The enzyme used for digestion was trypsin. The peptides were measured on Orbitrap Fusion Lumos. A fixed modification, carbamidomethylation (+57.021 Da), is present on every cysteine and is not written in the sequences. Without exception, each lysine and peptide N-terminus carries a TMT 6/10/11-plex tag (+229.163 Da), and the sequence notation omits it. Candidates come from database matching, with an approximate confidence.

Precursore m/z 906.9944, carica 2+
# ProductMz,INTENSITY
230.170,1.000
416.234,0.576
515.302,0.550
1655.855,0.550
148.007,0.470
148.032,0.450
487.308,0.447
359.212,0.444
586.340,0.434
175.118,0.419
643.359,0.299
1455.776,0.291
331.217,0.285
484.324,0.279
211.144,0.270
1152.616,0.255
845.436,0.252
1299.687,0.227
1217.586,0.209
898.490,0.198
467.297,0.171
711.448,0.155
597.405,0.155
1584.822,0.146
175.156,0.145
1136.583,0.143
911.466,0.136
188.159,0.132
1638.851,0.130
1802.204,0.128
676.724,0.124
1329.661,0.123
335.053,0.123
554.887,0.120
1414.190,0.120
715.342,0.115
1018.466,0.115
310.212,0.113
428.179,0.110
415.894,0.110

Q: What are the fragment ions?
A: 175.12 = y1+; 484.32 = y4+; 597.41 = y5+; 711.45 = y6+; 359.21 = b1+; 416.23 = b2+; 515.30 = b3+; 586.34 = b4+; 643.36 = b5+; 1329.66 = b11+; 1638.85 = b14+; 467.30 = y4-NH3+; 1152.62 = y10-H2O+; 331.22 = a1+; 487.31 = a3+; 211.14 = LP internal; 310.21 = PLV internal; 230.17 = tag ion

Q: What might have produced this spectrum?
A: EGVAGWSGENLPLVR, probability 99%

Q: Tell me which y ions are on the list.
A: y1, y4, y5 and y6.

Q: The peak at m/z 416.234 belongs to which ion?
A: The signal at m/z 416.234 is annotated b2+: the first 2 residues (EG), charge 1+.

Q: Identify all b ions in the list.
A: b1, b2, b3, b4, b5, b11 and b14.

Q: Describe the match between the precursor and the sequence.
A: A theoretical m/z of 906.9939 puts the error at +0.5 ppm.